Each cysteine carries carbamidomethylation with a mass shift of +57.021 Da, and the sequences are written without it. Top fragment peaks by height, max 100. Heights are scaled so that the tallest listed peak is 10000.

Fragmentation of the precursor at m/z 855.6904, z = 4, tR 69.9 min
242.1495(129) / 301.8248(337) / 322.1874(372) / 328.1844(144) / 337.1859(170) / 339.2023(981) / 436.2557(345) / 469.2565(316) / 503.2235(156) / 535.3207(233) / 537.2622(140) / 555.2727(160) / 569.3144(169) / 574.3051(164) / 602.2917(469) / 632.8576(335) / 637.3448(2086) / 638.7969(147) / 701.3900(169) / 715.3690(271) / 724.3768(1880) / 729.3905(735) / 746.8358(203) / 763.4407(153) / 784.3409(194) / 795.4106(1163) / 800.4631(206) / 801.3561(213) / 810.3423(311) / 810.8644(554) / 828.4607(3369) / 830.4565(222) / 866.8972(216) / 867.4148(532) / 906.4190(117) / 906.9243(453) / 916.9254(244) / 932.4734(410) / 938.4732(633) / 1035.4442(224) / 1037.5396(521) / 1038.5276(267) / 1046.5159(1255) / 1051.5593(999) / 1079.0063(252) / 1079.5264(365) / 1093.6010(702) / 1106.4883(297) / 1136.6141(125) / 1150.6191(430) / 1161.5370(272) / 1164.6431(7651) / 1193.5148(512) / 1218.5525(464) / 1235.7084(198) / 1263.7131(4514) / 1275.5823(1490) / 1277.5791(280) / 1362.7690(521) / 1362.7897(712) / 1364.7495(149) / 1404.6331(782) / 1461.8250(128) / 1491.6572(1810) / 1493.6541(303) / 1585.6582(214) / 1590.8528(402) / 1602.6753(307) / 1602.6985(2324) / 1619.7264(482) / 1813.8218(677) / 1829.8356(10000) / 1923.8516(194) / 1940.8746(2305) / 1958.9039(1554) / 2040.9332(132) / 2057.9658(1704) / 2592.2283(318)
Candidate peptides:
1. LITTYHVPPAAVVVEPIQSEGGDNHASPAFFR	very strong, 99%
PTMs: none
Formula: C156H235N41O46
Theoretical neutral mass: 3418.7310 Da
Mass error: +0.4 ppm
Matched intensity: 81%
Backbone bonds with an ion: 22 of 31
Species: Sordaria macrospora
Neutral mass: 3418.732 Da
Assigned peaks:
mz,ion
1829.8356,y17
1164.6431,b11
1263.7131,b12
828.4607,b7
1602.6985,y15-NH3
1940.8746,y18-H2O
637.3448,y5
724.3768,y6
1491.6572,y14
2057.9658,y19
1958.9039,y18
1275.5823,y12
1046.5159,y9
795.4106,y7
339.2023,internal PIQ
1404.6331,y13
729.3905,b6
1093.6010,b10
1362.7690,b13
1619.7264,y15
1218.5525,y11
906.9243,y17-NH3²⁺
932.4734,y8
322.1874,y2
436.2557,internal PPAAV
469.2565,y3
1161.5370,y10
1079.0063,y20²⁺
535.3207,internal PPAAVV
866.8972,y16²⁺
801.3561,y15-H2O²⁺
800.4631,a7
1235.7084,a12
337.1859,internal PPAA
555.2727,internal PIQSE
503.2235,internal TTYH
328.1844,internal VVE
2040.9332,y19-NH3
242.1495,internal IQ
1461.8250,b14
906.4190,y17-H2O²⁺

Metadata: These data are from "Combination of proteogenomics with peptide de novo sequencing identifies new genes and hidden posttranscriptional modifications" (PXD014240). The sample was prepared from Sordaria macrospora. Sample conditions: strain: R19027 (wild type); genotype: wild type; genome: PRJNA391581; material: mycelium; time: 7 days; medium: BMM liquid medium; method: trypsin digestion, pH 8. Proteolytic enzyme: trypsin.